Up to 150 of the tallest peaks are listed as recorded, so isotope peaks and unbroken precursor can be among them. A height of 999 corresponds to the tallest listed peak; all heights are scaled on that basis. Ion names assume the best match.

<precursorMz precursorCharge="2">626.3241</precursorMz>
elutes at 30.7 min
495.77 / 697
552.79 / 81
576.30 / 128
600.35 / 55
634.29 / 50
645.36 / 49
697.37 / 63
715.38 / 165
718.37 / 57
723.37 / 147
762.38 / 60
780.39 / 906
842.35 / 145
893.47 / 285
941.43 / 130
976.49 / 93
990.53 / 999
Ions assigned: [(576.30, "y5"), (723.37, "y6"), (780.39, "y7"), (893.47, "y8"), (990.53, "y9"), (495.77, "y9^2+"), (552.79, "y10^2+"), (976.49, "b9"), (762.38, "y7-H2O"), (600.35, "int PLGFGK")]
Top hit: FNPLGFGKDEK 0.99
Modified residues: none
Theoretical neutral mass: 1250.6295 Da
Precursor mass error: +3.3 ppm
Explained intensity: 84%
Cleavages seen: 7 of 10
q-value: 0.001
From protein: Photosystem I chlorophyll a/b-binding protein 3-1, chloroplastic (LHCA3, Q9SY97)
Cleavage: one end was not made by the enzyme

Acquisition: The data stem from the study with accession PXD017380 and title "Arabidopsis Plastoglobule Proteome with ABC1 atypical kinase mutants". Sample: Arabidopsis thaliana. Proteolysis was carried out with trypsin. The mass spectrometer used for acquisition was Q Exactive.